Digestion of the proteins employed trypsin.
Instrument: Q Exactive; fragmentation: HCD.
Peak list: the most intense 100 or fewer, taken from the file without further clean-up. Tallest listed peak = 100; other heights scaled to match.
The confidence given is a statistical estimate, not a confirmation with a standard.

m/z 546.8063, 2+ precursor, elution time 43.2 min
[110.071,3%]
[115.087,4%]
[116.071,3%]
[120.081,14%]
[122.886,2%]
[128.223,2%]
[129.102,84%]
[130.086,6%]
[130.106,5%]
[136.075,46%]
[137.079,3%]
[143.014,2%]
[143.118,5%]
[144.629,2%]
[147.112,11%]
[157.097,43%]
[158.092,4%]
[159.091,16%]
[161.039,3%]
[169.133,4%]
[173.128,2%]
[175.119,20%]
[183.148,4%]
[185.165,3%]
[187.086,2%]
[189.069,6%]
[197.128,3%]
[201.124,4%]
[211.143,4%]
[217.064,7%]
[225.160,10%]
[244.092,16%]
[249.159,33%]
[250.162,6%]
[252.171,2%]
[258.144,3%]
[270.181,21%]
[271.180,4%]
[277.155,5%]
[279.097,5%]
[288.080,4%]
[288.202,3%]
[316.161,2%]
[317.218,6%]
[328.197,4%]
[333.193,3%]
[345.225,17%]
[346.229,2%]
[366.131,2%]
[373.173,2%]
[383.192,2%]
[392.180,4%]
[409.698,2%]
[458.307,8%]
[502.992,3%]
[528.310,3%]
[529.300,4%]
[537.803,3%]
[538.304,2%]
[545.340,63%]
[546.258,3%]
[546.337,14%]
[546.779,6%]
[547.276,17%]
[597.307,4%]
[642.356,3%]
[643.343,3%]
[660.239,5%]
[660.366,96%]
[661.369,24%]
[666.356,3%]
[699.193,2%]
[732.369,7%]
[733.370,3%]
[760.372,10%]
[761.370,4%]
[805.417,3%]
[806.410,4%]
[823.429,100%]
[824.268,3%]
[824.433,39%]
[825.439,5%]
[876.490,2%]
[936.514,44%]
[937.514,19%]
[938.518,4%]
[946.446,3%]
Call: GVLYDSLGLR, very high, 99%
Calculated monoisotopic mass: 1091.5975 Da; Precursor mass error: +0.5 ppm; Bond coverage: 7 of 9; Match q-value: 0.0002; Observed mass: 1091.598 Da; Order taken from the database: G1-V2, D5-S6
Assignments: a2 (129.102), a2 13C (130.106), Imm-Y (136.075), Imm-Y 13C (137.079), b2 (157.097), y1-NH3 (158.092), SL-CO internal (173.128), y1 (175.119), SL internal (201.124), LY-CO internal (249.159), LY-CO internal 13C (250.162), b3-H2O (252.171), SLG internal (258.144), b3 (270.181), LY internal (277.155), YD internal (279.097), y2 (288.202), y3-NH3 (328.197), y3 (345.225), y3 13C (346.229), YDS internal (366.131), DSLG internal (373.173), LYD internal (392.180), y4 (458.307), y5-NH3 (528.310), parent-H2O++ (537.803), parent-H2O++ 13C (538.304), y6-H2O (642.356), y6-NH3 (643.343), y6 (660.366), y6 13C (661.369), y7-NH3 (806.410), y7 (823.429), y7 13C (824.433), y7 13C2 (825.439), y8 (936.514), y8 13C (937.514), y8 13C2 (938.518)